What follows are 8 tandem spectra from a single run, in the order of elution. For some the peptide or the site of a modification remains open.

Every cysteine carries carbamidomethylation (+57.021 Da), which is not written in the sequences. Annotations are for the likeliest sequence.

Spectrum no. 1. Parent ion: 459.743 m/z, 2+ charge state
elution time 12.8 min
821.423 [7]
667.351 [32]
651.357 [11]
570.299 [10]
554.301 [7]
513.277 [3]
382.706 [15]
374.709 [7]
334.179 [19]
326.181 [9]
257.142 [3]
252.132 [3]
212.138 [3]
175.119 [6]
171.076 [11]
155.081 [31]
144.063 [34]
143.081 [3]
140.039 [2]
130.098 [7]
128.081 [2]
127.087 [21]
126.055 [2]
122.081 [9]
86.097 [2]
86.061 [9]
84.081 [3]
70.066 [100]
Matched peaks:
175.119	y1
513.277	y5
257.142	y5²⁺
570.299	y6
667.351	y7
334.179	y7²⁺
382.706	y8²⁺
821.423	y9
155.081	b2
252.132	b3
127.087	a2
70.066	P immonium
Candidates:
1. PGPPGPSGPR [90%]
Monoisotopic mass: 917.4719 Da
Cleavages seen: 6 of 9
Order not fixed by the main ion series: P6-P9

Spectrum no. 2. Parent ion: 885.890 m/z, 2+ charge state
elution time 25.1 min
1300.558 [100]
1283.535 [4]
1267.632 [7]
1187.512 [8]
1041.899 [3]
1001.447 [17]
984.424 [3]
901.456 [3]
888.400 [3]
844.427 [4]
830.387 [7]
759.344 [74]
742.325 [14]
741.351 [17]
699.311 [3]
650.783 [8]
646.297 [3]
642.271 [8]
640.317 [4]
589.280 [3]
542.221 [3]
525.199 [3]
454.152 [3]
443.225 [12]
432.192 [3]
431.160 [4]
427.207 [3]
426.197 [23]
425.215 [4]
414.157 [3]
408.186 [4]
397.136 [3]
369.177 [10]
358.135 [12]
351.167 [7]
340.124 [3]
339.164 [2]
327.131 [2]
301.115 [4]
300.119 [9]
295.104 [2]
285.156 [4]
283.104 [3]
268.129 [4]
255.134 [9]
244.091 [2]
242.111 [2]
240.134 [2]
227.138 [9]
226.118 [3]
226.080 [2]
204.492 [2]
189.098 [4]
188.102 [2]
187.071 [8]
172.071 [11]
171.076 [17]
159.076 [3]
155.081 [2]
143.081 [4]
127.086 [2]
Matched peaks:
589.280	y5
646.297	y6
759.344	y7
830.387	y8
1001.447	y10
1187.512	y12
1300.558	y13
650.783	y13²⁺
187.071	b2
301.115	b3
358.135	b4
742.325	y7-NH3
984.424	y10-NH3
1283.535	y13-NH3
642.271	y13-NH3²⁺
283.104	b3-H2O
340.124	b4-H2O
159.076	a2
127.086	internal-GP-CO
143.081	internal-P(ox)G-CO
155.081	internal-GP
171.076	internal-P(ox)G
172.071	internal-NG
226.080	internal-EN-H2O
227.138	internal-LP(ox)
242.111	internal-GAP(ox)
244.091	internal-EN
285.156	internal-NGL
300.119	internal-P(ox)GE
431.160	internal-P(ox)GP(ox)M(ox)
542.221	internal-P(ox)GENGA
Candidates:
1. GENGLP(ox)GENGAP(ox)GP(ox)M(ox)GPR [30%]
2. GENGLP(ox)GENGAP(ox)GPM(ox)GP(ox)R [30%]
3. GENGLP(ox)GENGAP(ox)GP(ox)MGP(ox)R [10%]
4. something else [30%]

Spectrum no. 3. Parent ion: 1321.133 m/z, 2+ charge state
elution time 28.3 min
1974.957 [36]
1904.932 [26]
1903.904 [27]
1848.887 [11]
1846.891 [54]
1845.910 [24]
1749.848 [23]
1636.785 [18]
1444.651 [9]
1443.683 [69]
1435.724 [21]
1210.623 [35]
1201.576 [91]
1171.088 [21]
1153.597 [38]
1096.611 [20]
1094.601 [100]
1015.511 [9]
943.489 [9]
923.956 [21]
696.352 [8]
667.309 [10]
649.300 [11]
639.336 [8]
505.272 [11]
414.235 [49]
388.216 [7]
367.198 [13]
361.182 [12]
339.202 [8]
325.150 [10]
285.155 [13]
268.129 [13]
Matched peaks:
361.182	y3
943.489	y9
1153.597	y11
1210.623	y12
1435.724	y15
1636.785	y18
1749.848	y19
1846.891	y20
923.956	y20²⁺
1903.904	y21
1974.957	y22
1171.088	y26²⁺
667.309	b8
649.300	b8-H2O
268.129	internal-GPP(ox)
285.155	internal-QGV
325.150	internal-GGPP(ox)
367.198	internal-PP(ox)GV
414.235	internal-VKGE
Candidates:
1. GEGGPP(ox)GVAGPP(ox)GGSGPAGPP(ox)GP(ox)QGVKGER [30%]
2. GEGGPP(ox)GVAGPP(ox)GGSGPAGP(ox)P(ox)GPQGVKGER [5%]
3. something else [65%]

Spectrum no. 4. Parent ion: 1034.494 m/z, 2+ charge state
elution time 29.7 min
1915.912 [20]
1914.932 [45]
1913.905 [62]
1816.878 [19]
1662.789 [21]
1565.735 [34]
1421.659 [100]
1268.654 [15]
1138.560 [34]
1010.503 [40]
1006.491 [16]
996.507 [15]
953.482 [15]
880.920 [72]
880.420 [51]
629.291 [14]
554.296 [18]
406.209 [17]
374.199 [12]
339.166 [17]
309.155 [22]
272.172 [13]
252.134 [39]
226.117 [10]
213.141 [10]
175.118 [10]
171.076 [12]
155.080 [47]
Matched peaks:
175.118	y1
272.172	y2
554.296	y6
953.482	y11
1010.503	y12
1138.560	y13
1421.659	y16
1565.735	y18
1662.789	y19
880.420	y20²⁺
1816.878	y21
1913.905	y22
155.080	b2
252.134	b3
309.155	b4
406.209	b5
226.117	internal-GPA
339.166	internal-PPGS
880.920	y20²⁺ 13C
Candidates:
1. GPPGPPGSPGEQGPSGASGPAGPR [99%]
Monoisotopic mass: 2066.9770 Da
Cleavages seen: 12 of 23
Termini: one end was not made by the enzyme
Order not fixed by the main ion series: G1-P2, G7-S8, P9-E11, P14-S18, G19-G22

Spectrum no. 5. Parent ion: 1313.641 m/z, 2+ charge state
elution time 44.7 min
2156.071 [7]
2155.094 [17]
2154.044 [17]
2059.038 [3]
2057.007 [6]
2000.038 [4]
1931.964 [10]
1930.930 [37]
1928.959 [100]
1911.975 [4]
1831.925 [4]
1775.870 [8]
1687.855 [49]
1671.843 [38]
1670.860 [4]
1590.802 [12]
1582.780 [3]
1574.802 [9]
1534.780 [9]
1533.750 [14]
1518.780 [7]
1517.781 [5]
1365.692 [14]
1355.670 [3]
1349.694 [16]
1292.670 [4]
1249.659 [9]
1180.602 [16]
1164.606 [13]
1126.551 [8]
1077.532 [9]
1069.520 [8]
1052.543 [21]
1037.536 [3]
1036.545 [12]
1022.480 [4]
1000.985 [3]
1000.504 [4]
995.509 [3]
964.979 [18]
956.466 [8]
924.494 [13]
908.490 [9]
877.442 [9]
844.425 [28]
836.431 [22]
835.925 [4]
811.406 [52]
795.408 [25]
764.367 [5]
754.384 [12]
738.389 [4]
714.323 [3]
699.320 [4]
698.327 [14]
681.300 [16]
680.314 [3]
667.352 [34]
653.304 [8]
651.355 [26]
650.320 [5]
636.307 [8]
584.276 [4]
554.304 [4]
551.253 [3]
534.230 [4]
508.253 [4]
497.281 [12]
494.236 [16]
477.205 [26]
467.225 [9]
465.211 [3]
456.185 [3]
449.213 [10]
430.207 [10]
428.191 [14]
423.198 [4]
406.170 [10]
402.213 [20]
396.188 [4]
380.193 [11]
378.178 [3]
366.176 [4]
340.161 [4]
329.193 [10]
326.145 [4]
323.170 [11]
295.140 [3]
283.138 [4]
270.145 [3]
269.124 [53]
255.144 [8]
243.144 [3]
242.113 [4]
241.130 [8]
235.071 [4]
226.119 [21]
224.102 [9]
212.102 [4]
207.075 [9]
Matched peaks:
329.193	y3
497.281	y5
554.304	y6
651.355	y7
738.389	y8
795.408	y9
908.490	y10
1036.545	y12
1164.606	y13
1292.670	y14
1349.694	y15
1517.781	y17
1574.802	y18
1687.855	y19
844.425	y19²⁺
1831.925	y21
1928.959	y22
964.979	y22²⁺
1000.504	y23²⁺
2057.007	y24
2154.044	y25
1077.532	y25²⁺
698.327	b8
255.144	y2-NH3
835.925	y19-NH3²⁺
956.466	y22-NH3²⁺
456.185	b5-NH3
680.314	b8-H2O
681.300	b8-NH3
224.102	internal-PGS-H2O
226.119	internal-PGA
242.113	internal-PGS
269.124	internal-PGN
283.138	internal-GAPG
323.170	internal-PGAP
326.145	internal-GNPG
340.161	internal-NPGA
366.176	internal-PGNP
380.193	internal-PGAPG
396.188	internal-P(ox)GPAG
423.198	internal-PGNPG
467.225	internal-PGAPGS
494.236	internal-PGNPGA
1518.780	y17 13C
Candidates:
1. GFPGNPGAPGSP(ox)GPAGQQGAIGSPGPAGPR [30%]
2. GFPGNPGAPGSPGPAGQQGAIGSP(ox)GPAGPR [25%]
3. GFPGNPGAP(ox)GSPGPAGQQGAIGSPGPAGPR [15%]
4. something else [30%]

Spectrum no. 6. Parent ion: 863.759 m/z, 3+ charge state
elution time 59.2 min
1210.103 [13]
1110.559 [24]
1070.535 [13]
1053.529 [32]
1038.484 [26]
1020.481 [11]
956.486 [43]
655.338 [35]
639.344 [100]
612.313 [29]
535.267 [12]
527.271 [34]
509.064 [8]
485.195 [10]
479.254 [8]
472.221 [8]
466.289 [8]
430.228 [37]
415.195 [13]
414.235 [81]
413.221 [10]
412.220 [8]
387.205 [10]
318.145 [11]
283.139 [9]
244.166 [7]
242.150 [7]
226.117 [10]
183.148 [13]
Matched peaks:
244.166	y2
414.235	y4
639.344	y7
956.486	y10
1053.529	y11
527.271	y11²⁺
1110.559	y12
1038.484	b13
485.195	b6-H2O
1020.481	b13-H2O
226.117	internal-GPA
283.139	internal-GPAG
318.145	internal-P(ox)GF
415.195	internal-PP(ox)GF
472.221	internal-P(ox)GFPG
Candidates:
1. GSDGSVGPVGPAGP(ox)IGSAGPP(ox)GFPGAP(ox)GPK [30%]
2. something else [70%]

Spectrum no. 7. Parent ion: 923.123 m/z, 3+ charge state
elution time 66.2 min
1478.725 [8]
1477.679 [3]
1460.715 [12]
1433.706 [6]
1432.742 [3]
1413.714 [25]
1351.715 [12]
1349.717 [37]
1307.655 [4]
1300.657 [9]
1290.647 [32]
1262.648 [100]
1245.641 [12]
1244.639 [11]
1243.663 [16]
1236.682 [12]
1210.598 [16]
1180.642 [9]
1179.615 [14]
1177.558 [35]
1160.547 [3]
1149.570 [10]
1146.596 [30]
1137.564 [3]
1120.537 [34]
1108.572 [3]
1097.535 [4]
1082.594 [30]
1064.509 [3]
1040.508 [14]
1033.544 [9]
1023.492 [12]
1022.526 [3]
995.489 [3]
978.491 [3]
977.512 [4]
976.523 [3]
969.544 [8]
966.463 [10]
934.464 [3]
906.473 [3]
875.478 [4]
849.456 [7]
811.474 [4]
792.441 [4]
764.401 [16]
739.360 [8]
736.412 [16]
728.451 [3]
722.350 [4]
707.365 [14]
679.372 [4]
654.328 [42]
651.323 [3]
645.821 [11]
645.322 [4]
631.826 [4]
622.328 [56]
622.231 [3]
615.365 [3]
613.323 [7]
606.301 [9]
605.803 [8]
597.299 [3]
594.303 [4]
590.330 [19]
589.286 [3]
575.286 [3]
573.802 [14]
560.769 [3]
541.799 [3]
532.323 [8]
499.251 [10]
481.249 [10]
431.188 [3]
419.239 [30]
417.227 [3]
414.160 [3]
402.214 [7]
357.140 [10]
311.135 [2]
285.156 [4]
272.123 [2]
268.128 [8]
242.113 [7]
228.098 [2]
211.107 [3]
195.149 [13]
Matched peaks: no assignments
Candidates: unidentified

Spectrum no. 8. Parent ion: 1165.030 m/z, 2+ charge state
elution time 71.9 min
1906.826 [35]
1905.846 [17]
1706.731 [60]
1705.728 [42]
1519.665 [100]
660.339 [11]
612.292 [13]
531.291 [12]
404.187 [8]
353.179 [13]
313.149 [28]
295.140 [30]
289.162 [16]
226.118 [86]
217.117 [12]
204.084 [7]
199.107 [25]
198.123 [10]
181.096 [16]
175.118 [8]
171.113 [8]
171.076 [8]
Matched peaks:
175.118	y1
289.162	y2
531.291	y4
660.339	y5
1519.665	y11
1705.728	y13
1905.846	y15
199.107	b2
181.096	b2-H2O
171.113	a2
198.123	internal-PQ-CO
226.118	internal-PQ
295.140	internal-PQS-H2O
313.149	internal-PQS
1706.731	y13 13C
Candidates:
1. PTPQSLGEPTECWWEEINR [90%]
Monoisotopic mass: 2328.0481 Da
Cleavages seen: 8 of 18
Termini: one end was not made by the enzyme
Order not fixed by the main ion series: P1-T2, P3-Q4, S5-L6, G7-E8, P9-W14, E16-I17

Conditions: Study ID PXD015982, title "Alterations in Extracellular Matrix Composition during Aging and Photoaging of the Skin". The sample was prepared from Homo sapiens. Cryo-milled skin was extracted step-wise into a cellular fraction (NaCl/CHAPS), a soluble ECM fraction (chaotrope) and an insoluble ECM fraction (CNBr digest). Each fraction was digested by FASP with trypsin and analysed by nanoLC C18 120-min gradient on an LTQ Orbitrap Velos with top-20 CID. Sample details: material: skin, forearm (sun-exposed); extract: insoluble ECM fraction (CNBr digest). Digested with trypsin. MS used: LTQ Orbitrap Velos.